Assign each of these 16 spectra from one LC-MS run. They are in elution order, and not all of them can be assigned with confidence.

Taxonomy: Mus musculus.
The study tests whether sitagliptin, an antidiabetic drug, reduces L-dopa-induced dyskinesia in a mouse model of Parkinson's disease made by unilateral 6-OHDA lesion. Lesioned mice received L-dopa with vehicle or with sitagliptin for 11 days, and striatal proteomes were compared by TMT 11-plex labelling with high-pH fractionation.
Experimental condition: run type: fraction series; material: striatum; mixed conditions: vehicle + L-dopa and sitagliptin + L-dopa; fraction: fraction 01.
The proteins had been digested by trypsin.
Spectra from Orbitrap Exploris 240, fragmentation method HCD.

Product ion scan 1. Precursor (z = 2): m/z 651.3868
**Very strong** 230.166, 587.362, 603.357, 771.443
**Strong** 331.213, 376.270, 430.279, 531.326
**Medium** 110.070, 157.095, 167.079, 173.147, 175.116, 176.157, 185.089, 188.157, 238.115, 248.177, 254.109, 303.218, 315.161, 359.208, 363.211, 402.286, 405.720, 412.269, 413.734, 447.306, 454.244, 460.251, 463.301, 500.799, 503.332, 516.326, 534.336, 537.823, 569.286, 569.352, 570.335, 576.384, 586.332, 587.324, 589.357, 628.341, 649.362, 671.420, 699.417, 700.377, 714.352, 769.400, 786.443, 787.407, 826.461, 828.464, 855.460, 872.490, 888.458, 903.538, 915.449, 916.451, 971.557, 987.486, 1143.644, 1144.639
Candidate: [TMT6plex]-TVTPASS[Dehydrated]AK[TMT6plex] (85%); alternatively [TMT6plex]-TVTPAS[Dehydrated]SAK[TMT6plex] (5%)
The fragments leave the site open.
Chemical formula: C52[13C]8H102N12[15N]2O17 | Calculated mass: 1300.7756 Da | Cleavages seen: 7 of 8 | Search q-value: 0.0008 | Species: Mus musculus
Fragment ions (top candidate): tag ion = 230.166, a1+ = 303.218, b1+ = 331.213, y1+ = 376.270, a2+ = 402.286, b2-H2O+ = 412.269, b2+ = 430.279, y2+ = 447.306, a3+ = 503.332, y3+ = 516.326, b3+ = 531.326, y4-NH3+ = 586.332, y4+ = 603.357, a5+ = 671.420, b5+ = 699.417, y6+ = 771.443, b6+ = 786.443, b7+ = 855.460, y7+ = 872.490, y8+ = 971.557

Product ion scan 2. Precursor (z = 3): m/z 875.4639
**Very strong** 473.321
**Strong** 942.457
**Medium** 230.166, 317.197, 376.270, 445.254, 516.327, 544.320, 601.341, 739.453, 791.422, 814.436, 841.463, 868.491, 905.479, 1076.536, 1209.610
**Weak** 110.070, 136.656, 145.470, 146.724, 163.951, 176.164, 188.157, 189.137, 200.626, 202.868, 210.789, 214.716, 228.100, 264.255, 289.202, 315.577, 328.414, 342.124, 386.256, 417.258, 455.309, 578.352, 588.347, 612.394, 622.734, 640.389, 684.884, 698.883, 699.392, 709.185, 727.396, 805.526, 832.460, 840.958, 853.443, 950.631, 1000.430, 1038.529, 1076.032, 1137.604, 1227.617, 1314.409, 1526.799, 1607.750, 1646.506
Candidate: [TMT6plex]-SQVGPEDPK[TMT6plex]GQVEPEDPK[TMT6plex] at M+1 (99%)
Chemical formula: C106[13C]12H190N25[15N]3O38 | Calculated mass: 2622.4109 Da | Cleavages seen: 13 of 17 | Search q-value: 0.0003 | Species: Mus musculus
Fragment ions: tag ion = 230.166, a1+ = 289.202, b1+ = 317.197, int. PED = 342.124, y1+ = 376.270, a2+ = 417.258, b2+ = 445.254, y2-H2O+ = 455.309, y2+ = 473.321, a3+ = 516.327, b3+ = 544.320, y3+ = 588.347, b4+ = 601.341, int. PK[TMT6plex]GQ = 640.389, b9++ = 698.883, b10++ = 727.396, int. PK[TMT6plex]GQV = 739.453, b11++ = 791.422, y5+ = 814.436, y11-H2O++ = 832.460, b12++ = 840.958, y11++ = 841.463, int. PEDPK[TMT6plex]G = 853.443, int. PK[TMT6plex]GQVE = 868.491, b13++ = 905.479, b7+ = 942.457, b16++ = 1076.032, b16++ isotope = 1076.536, y9-H2O+ = 1209.610, y9+ = 1227.617

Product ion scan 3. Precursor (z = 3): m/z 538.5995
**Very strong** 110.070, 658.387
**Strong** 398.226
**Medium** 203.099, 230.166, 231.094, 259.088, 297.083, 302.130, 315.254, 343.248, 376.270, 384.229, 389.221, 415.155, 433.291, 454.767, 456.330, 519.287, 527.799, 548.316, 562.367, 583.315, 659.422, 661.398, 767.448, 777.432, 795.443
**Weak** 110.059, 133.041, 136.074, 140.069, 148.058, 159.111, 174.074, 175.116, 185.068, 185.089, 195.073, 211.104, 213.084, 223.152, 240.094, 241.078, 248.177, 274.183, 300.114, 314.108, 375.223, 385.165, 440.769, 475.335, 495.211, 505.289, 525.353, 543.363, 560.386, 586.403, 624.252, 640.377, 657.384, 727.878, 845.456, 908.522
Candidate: [TMT6plex]-LLSDHIEQM[Oxidation]AT[Dehydrated]E (85%)
Chemical formula: C66[13C]4H113N16[15N]O24S | Calculated mass: 1612.7970 Da | Cleavages seen: 11 of 11
Fragment ions: H immonium = 110.070, y1+ = 148.058, y2-H2O+ = 213.084, tag ion = 230.166, y2+ = 231.094, y3+ = 302.130, a1+ = 315.254, b1+ = 343.248, y4-CH4SO+ = 385.165, b5-H2O++ = 389.221, b5++ = 398.226, b6++ = 454.767, b2+ = 456.330, int. DHIE = 495.211, b7++ = 519.287, b3-H2O+ = 525.353, b3+ = 543.363, b8++ = 583.315, b4-H2O+ = 640.377, b4+ = 658.387, a5+ = 767.448, b5-H2O+ = 777.432, b5+ = 795.443, b6+ = 908.522

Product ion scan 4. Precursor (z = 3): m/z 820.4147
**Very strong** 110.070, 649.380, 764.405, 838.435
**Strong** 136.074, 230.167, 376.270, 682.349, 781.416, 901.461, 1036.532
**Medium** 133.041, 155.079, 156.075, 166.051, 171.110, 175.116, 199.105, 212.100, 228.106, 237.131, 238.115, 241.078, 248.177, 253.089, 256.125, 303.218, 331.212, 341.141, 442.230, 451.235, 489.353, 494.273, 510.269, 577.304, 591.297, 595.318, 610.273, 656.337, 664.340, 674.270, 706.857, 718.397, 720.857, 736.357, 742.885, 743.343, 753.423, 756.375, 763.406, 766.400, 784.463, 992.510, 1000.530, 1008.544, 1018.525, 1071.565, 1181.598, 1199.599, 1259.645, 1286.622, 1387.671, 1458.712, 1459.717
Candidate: [TMT6plex]-TYTSVGPTYSTAVHN[Deamidated]C[Carbamidomethyl]LK[TMT6plex] at M+1 (90%)
Chemical formula: C103[13C]8H174N24[15N]2O34S | Calculated mass: 2457.2616 Da | Cleavages seen: 16 of 17 | Species: Mus musculus
Fragment ions: H immonium = 110.070, C(cam) immonium = 133.041, Y immonium = 136.074, int. GP = 155.079, int. AV = 171.110, int. PT = 199.105, tag ion = 230.167, int. VH = 237.131, int. GPT-H2O = 238.115, int. HN[Deamidated] = 253.089, int. GPT = 256.125, a1+ = 303.218, b1+ = 331.212, y1+ = 376.270, y5++ = 451.235, y2+ = 489.353, b2+ = 494.273, b3-H2O+ = 577.304, b3+ = 595.318, y3+ = 649.380, b4-H2O+ = 664.340, b4+ = 682.349, a5+ = 753.423, b5-H2O+ = 763.406, y4+ = 764.405, b5+ = 781.416, b6+ = 838.435, y5+ = 901.461, y6+ = 1000.530, a8+ = 1008.544, b8-H2O+ = 1018.525, b8+ = 1036.532, y7+ = 1071.565, b9+ = 1199.599, y9+ = 1259.645, b10+ = 1286.622, b11+ = 1387.671, b12+ = 1458.712, b12+ isotope = 1459.717

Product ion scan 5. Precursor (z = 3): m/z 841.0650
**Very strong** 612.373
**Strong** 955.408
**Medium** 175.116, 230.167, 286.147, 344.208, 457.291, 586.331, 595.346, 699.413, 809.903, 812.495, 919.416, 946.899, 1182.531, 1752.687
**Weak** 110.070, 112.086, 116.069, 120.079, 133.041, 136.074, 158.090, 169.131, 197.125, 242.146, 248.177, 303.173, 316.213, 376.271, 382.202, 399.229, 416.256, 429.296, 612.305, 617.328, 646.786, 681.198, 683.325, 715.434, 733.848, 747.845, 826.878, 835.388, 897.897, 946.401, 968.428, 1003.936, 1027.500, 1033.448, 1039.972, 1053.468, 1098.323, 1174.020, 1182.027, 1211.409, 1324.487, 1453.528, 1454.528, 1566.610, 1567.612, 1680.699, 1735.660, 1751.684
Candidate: [TMT6plex]-NIELIC[Carbamidomethyl]QENEGENDPVLQR + a sodium ion in place of a proton (+21.982 Da) (site open) (90%)
Species: Mus musculus
Fragment ions: R-NH3 immonium = 112.086, C(cam) immonium = 133.041, y1-NH3+ = 158.090, int. PV-CO = 169.131, y1+ = 175.116, int. PV = 197.125, tag ion = 230.167, int. LQ = 242.146, y2-NH3+ = 286.147, y2+ = 303.173, a1+ = 316.213, b1+ = 344.208, y3-NH3+ = 399.229, y3+ = 416.256, a2+ = 429.296, b2+ = 457.291, b3+ = 586.331, y5-NH3+ = 595.346, y5+ = 612.373, b4+ = 699.413, b5+ = 812.495, parent-NH3+++ = 835.388, y16++ = 968.428, y9+ = 1027.500

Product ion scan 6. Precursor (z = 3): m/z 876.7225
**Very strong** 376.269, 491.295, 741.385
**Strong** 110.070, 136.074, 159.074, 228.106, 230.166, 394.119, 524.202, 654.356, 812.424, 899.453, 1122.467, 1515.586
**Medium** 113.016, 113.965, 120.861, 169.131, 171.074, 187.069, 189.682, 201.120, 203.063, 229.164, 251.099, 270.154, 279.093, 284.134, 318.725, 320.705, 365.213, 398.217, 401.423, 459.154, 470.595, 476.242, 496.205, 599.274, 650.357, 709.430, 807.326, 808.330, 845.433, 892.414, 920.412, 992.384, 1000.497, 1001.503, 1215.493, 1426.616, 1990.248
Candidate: DAEAHPWLSDYDDLTSASYDK[TMT6plex] (99%)
Chemical formula: C113[13C]4H167N26[15N]O42 | Calculated mass: 2627.1866 Da | Cleavages seen: 13 of 20 | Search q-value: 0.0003 | Species: Mus musculus
Fragment ions: H immonium = 110.070, Y immonium = 136.074, a2+ = 159.074, b2+ = 187.069, int. LS = 201.120, int. SD = 203.063, tag ion = 230.166, int. SY = 251.099, int. DY = 279.093, int. PW = 284.134, y1+ = 376.269, int. DYD = 394.119, y2+ = 491.295, a5+ = 496.205, b5+ = 524.202, int. PWLSD = 599.274, y3+ = 654.356, y4+ = 741.385, b7+ = 807.326, y5+ = 812.424, a8+ = 892.414, y6+ = 899.453, b8+ = 920.412, y7+ = 1000.497, y7+ isotope = 1001.503, b10+ = 1122.467, b13+ = 1515.586

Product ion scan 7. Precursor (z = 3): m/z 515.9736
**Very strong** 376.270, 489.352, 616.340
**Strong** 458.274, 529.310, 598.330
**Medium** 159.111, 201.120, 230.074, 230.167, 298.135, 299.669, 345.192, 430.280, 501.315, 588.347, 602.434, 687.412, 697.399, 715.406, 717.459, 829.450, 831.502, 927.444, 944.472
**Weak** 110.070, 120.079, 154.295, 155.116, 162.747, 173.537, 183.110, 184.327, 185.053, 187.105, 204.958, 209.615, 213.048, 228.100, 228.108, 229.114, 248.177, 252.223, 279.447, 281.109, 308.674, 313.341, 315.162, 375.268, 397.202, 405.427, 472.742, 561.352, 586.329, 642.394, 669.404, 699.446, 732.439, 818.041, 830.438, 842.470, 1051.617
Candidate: [TMT6plex]-DLASVNN[Deamidated]LLK[TMT6plex] (95%)
Chemical formula: C63[13C]8H122N14[15N]2O21 | Calculated mass: 1544.9180 Da | Cleavages seen: 9 of 9 | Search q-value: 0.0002 | Species: Mus musculus
Fragment ions: int. SV-CO = 159.111, int. SV = 187.105, int. N[Deamidated]L-CO = 201.120, int. N[Deamidated]L = 229.114, int. NN[Deamidated] = 230.074, tag ion = 230.167, b1+ = 345.192, y1+ = 376.270, a2+ = 430.280, b2+ = 458.274, y2+ = 489.352, a3+ = 501.315, b3+ = 529.310, a4+ = 588.347, b4-H2O+ = 598.330, y3+ = 602.434, b4+ = 616.340, a5+ = 687.412, b5-H2O+ = 697.399, y4-H2O+ = 699.446, b5+ = 715.406, y4+ = 717.459, b6+ = 829.450, y5+ = 831.502, b7-NH3+ = 927.444, b7+ = 944.472

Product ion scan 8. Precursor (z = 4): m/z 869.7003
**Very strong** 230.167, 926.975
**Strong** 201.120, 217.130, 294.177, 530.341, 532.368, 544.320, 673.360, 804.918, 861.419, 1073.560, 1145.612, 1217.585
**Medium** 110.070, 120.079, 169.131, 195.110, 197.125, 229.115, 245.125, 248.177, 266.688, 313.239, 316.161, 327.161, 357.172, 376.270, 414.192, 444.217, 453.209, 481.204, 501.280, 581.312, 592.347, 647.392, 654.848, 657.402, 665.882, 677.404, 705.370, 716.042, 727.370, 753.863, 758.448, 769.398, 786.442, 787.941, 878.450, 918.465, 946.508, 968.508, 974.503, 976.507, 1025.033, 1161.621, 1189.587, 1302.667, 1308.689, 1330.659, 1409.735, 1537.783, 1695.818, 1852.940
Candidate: DLQGMEGEK[TMT6plex]LPPVPFAQTFGTNLEDRK[TMT6plex] (99%)
Chemical formula: C149[13C]8H249N37[15N]2O47S | Calculated mass: 3474.8223 Da | Cleavages seen: 17 of 26 | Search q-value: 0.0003 | Species: Mus musculus
Fragment ions: F immonium = 120.079, int. PV-CO = 169.131, int. PP = 195.110, int. PV = 197.125, a2+ = 201.120, int. PF-CO = 217.130, b2+ = 229.115, tag ion = 230.167, int. PF = 245.125, y2++ = 266.688, int. PPV = 294.177, int. PFA = 316.161, b3+ = 357.172, y1+ = 376.270, b4+ = 414.192, int. PFAQ = 444.217, y2+ = 532.368, int. GEK[TMT6plex] = 544.320, y8++ = 581.312, y3+ = 647.392, y9++ = 654.848, int. GEK[TMT6plex]L = 657.402, int. EGEK[TMT6plex] = 673.360, y10++ = 705.370, y17+++ = 716.042, y11++ = 769.398, y12++ = 804.918, y13++ = 878.450, y14-NH3++ = 918.465, y14++ = 926.975, y15++ = 976.507, y16++ = 1025.033, y17++ = 1073.560, y8+ = 1161.621, a9+ = 1189.587, b9+ = 1217.585, a10+ = 1302.667, y9+ = 1308.689, b10+ = 1330.659, y10+ = 1409.735, y11+ = 1537.783, y14+ = 1852.940

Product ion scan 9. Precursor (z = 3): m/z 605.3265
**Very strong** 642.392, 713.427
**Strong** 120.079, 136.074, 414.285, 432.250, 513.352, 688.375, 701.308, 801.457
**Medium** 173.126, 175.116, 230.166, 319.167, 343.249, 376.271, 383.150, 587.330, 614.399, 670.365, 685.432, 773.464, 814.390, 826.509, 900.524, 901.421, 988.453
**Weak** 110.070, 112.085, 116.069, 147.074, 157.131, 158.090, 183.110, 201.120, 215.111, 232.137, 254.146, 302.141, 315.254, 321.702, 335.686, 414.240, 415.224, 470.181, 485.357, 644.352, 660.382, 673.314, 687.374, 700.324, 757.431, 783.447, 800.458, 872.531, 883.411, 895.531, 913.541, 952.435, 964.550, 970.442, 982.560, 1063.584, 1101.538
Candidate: unknown

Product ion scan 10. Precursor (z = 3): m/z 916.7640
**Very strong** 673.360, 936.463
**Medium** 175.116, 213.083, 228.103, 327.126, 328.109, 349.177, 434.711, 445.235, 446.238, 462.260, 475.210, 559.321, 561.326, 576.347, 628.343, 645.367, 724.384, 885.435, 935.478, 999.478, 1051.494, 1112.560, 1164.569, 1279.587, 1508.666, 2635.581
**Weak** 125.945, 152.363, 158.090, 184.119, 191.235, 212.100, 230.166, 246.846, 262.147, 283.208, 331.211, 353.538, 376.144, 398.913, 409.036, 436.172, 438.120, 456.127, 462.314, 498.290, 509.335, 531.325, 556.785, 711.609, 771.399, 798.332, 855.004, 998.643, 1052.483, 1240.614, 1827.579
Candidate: [TMT6plex]-TDLNPDNLQGGDDLDPN[Deamidated]YVLSSR (98%)
Chemical formula: C113[13C]4H183N30[15N]O45 | Calculated mass: 2747.3089 Da | Cleavages seen: 18 of 22 | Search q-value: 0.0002 | Species: Mus musculus
Fragment ions: y1-NH3+ = 158.090, y1+ = 175.116, int. NP = 212.100, int. PD = 213.083, tag ion = 230.166, y2+ = 262.147, int. NPD = 327.126, int. DPN[Deamidated] = 328.109, b1+ = 331.211, y3+ = 349.177, int. PN[Deamidated]Y = 376.144, y4-NH3+ = 445.235, b2+ = 446.238, y4+ = 462.260, int. PN[Deamidated]YV = 475.210, a3+ = 531.325, b3+ = 559.321, y5+ = 561.326, a4+ = 645.367, b4+ = 673.360, y6+ = 724.384, b6+ = 885.435, y8+ = 936.463, b7+ = 999.478, y9+ = 1051.494, b8+ = 1112.560, y10+ = 1164.569, b9+ = 1240.614, y11+ = 1279.587, y14+ = 1508.666

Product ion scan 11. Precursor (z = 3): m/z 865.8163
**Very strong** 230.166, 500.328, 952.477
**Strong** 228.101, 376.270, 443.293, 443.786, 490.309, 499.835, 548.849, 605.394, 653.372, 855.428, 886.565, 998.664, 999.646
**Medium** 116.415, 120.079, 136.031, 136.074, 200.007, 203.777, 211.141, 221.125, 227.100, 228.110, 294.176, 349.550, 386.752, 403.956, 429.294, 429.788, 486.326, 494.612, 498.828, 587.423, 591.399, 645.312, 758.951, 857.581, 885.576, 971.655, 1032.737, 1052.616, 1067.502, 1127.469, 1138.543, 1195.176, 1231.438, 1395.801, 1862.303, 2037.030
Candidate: [TMT6plex]-K[TMT6plex]Q[Deamidated]GLLPLTFADPSDYNK[TMT6plex] (35%)
Fragment ions: F immonium = 120.079, Y immonium = 136.074, int. LP = 211.141, tag ion = 230.166, y1+ = 376.270, b4++ = 443.786, y2+ = 490.309, b5++ = 500.328, b6++ = 548.849, b1+ = 587.423, b7++ = 605.394, int. PLTFAD = 645.312, y3+ = 653.372, y5+ = 855.428, b4+ = 886.565, y6+ = 952.477, a5+ = 971.655, b5+ = 999.646, y7+ = 1067.502, y8+ = 1138.543

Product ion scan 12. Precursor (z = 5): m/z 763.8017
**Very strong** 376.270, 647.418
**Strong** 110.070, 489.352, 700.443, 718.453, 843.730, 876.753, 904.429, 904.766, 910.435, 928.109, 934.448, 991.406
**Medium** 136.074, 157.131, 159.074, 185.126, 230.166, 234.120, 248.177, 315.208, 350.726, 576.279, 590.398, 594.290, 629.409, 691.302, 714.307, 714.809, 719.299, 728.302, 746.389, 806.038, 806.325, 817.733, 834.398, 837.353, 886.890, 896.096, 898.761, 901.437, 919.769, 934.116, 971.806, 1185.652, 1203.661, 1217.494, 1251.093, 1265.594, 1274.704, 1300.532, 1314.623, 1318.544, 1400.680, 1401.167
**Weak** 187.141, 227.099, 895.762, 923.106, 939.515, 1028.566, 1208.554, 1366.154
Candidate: [TMT6plex]-N[Deamidated]FTGRNDANPETHAFVTSPEIVTALAIAGTLK[TMT6plex] (45%); alternatively [TMT6plex]-NFTGRN[Deamidated]DANPETHAFVTSPEIVTALAIAGTLK[TMT6plex] (15%); alternatively [TMT6plex]-NFTGRNDAN[Deamidated]PETHAFVTSPEIVTALAIAGTLK[TMT6plex] (15%)
The fragments leave the site open.
Fragment ions (top candidate): H immonium = 110.070, int. AL-CO = 157.131, int. TG = 159.074, int. AL = 185.126, int. PE = 227.099, tag ion = 230.166, y4-H2O++ = 315.208, y5-H2O++ = 350.726, y1+ = 376.270, y2+ = 489.352, b3-NH3+ = 576.279, y3+ = 590.398, y4-H2O+ = 629.409, y4+ = 647.418, y5-H2O+ = 700.443, y5+ = 718.453, b20+++ = 806.038, b21+++ = 843.730, b22+++ = 876.753, b23+++ = 910.435, b24+++ = 934.116, b24+++ isotope = 934.448, b25+++ = 971.806, b20++ = 1208.554, b22++ = 1314.623, b24++ = 1400.680

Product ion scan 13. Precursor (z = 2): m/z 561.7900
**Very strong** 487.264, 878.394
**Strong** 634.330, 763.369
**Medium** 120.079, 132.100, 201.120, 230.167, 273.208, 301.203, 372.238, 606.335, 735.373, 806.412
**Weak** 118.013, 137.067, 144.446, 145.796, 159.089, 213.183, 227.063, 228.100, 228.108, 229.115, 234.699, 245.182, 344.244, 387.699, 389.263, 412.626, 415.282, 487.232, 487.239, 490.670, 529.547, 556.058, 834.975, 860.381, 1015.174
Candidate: [TMT6plex]-AADFEDLL (99%)
Chemical formula: C48[13C]4H80N9[15N]O17 | Calculated mass: 1121.5807 Da | Cleavages seen: 7 of 7 | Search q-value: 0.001 | Species: Mus musculus
Fragment ions: F immonium = 120.079, y1+ = 132.100, int. DL-CO = 201.120, int. DL = 229.115, tag ion = 230.167, y2+ = 245.182, a1+ = 273.208, b1+ = 301.203, a2+ = 344.244, b2+ = 372.238, b3+ = 487.264, a4+ = 606.335, b4+ = 634.330, a5+ = 735.373, b5+ = 763.369, b6-H2O+ = 860.381, b6+ = 878.394

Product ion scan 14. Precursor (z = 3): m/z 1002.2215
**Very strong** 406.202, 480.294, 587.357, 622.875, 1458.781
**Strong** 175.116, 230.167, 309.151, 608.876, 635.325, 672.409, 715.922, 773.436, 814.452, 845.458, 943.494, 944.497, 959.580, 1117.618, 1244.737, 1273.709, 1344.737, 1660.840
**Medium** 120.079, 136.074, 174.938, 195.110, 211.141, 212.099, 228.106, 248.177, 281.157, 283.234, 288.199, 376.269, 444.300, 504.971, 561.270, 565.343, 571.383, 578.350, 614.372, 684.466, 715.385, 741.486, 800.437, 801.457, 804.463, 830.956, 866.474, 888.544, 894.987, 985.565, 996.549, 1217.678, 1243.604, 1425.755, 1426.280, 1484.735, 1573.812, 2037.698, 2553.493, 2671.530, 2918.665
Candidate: [TMT6plex]-TGVK[TMT6plex]DLTAVSN[Deamidated]NAGVDNFGLGLLLR at M+1 (90%)
Chemical formula: C127[13C]8H225N33[15N]2O41 | Calculated mass: 3002.6806 Da | Cleavages seen: 14 of 24 | Species: Mus musculus
Fragment ions: F immonium = 120.079, y1+ = 175.116, tag ion = 230.167, y2+ = 288.199, b5++ = 480.294, y5+ = 571.383, b7-H2O++ = 578.350, b7++ = 587.357, b8++ = 622.875, b9++ = 672.409, y6+ = 684.466, b10++ = 715.922, y7+ = 741.486, b11++ = 773.436, b5+ = 959.580, y9-NH3+ = 985.565, y10+ = 1117.618, b8+ = 1244.737, y12+ = 1273.709, y13+ = 1344.737, y14+ = 1458.781, y15+ = 1573.812, y16+ = 1660.840

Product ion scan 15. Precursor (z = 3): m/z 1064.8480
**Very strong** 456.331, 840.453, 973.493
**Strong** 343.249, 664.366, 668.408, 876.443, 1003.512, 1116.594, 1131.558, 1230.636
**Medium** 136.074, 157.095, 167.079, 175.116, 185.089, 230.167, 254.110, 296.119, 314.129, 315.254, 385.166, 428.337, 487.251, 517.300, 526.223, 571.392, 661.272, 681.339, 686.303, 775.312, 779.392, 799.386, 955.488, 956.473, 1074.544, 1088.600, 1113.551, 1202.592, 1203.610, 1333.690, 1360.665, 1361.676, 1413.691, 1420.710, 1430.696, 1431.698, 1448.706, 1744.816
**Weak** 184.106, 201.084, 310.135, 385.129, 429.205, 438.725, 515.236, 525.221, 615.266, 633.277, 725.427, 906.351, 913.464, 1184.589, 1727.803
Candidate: [TMT6plex]-LLPN[Deamidated]GDYLNMSPSEAGTAGTPPDFSAALR (98%)
Chemical formula: C137[13C]4H219N34[15N]O47S | Calculated mass: 3191.5648 Da | Cleavages seen: 21 of 28 | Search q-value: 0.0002 | Species: Mus musculus
Fragment ions: Y immonium = 136.074, int. SP-CO = 157.095, int. SP-H2O = 167.079, y1+ = 175.116, int. SP = 185.089, int. EA = 201.084, tag ion = 230.167, int. PSE-H2O = 296.119, int. PPD = 310.135, int. PSE = 314.129, a1+ = 315.254, b1+ = 343.249, int. PN[Deamidated]GD = 385.129, int. PSEA = 385.166, a2+ = 428.337, y8++ = 438.725, b2+ = 456.331, y9++ = 487.251, y5+ = 517.300, int. PPDFSA = 615.266, int. PN[Deamidated]GDYL = 661.272, y6+ = 664.366, b4+ = 668.408, b5+ = 725.427, y7+ = 779.392, b6+ = 840.453, y8+ = 876.443, y9-H2O+ = 955.488, y9-NH3+ = 956.473, y9+ = 973.493, b7+ = 1003.512, y10+ = 1074.544, a8+ = 1088.600, y11-H2O+ = 1113.551, b8+ = 1116.594, y11+ = 1131.558, y12-H2O+ = 1184.589, y12+ = 1202.592, b9+ = 1230.636, y14+ = 1360.665, b10+ = 1361.676, y15-H2O+ = 1413.691, a11+ = 1420.710, b11-H2O+ = 1430.696, y15+ = 1431.698, b11+ = 1448.706, y18-NH3+ = 1727.803, y18+ = 1744.816

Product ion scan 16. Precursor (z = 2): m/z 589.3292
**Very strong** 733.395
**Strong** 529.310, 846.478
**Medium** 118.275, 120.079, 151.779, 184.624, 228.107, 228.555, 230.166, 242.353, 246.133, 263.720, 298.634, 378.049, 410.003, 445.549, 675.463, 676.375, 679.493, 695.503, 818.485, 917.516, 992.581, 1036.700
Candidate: [TMT6plex]-LADFGLAIE (98%)
Chemical formula: C52[13C]4H89N10[15N]O16 | Calculated mass: 1176.6593 Da | Cleavages seen: 5 of 8 | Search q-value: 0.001
Fragment ions: F immonium = 120.079, tag ion = 230.166, b3+ = 529.310, b4+ = 676.375, b5+ = 733.395, a6+ = 818.485, b6+ = 846.478, b7+ = 917.516